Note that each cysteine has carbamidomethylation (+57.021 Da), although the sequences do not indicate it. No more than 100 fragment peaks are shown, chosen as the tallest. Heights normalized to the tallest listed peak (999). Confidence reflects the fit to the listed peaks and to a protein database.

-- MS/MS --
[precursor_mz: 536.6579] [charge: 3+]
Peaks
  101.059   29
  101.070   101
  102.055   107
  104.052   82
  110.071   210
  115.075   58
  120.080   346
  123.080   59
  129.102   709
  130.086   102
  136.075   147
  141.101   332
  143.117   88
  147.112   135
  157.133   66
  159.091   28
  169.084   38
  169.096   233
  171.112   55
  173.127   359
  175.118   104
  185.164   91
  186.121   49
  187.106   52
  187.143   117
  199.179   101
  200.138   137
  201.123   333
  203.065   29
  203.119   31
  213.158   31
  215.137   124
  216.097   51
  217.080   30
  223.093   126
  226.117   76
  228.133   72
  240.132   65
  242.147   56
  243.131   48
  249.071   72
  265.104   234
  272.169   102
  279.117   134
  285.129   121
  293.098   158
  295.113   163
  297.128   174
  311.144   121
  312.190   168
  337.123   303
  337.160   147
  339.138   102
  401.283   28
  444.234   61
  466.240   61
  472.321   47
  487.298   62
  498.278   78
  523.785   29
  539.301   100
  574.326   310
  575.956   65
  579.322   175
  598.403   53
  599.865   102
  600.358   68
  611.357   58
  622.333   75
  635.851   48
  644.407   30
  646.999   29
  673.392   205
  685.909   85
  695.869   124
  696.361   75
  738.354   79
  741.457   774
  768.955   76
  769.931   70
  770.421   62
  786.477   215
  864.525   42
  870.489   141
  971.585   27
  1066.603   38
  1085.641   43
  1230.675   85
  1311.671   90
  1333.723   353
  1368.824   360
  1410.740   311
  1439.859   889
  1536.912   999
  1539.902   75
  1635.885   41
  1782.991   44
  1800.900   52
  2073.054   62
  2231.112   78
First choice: APAGILNGKLVSAQIR
How sure: near certain, 99%
Mods: none
Theoretical neutral mass: 1606.9519 Da
Mass error: -0.0 ppm
Explained intensity: 30%
Bonds covered: 11 of 15
Protein: C-1-tetrahydrofolate synthase, cytoplasmic (Mthfd1, Q922D8)
Observed mass: 1606.952 Da
Residues the ladder does not order: G4-I5, G8-K9, A13-I15
Ion assignments: 175.118 (y1); 487.298 (y4); 574.326 (y5); 673.392 (y6); 786.477 (y7); 971.585 (y9); 1085.641 (y10); 599.865 (y11^2); 1368.824 (y13); 1439.859 (y14); 1536.912 (y15); 768.955 (y15^2); 169.096 (b2); 240.132 (b3); 141.101 (a2); 226.117 (int. PAG); 242.147 (int. AGI); 101.070 (imm Q)

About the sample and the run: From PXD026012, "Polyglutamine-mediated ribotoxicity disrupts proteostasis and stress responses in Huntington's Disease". The study's record names Homo sapiens and Mus musculus. Sample conditions: method: HCD, Orbitrap MS/MS peak list (MaxQuant). Protease: trypsin. The peak lists were processed by MaxQuant, which moves fragments of known charge to their 1+ m/z.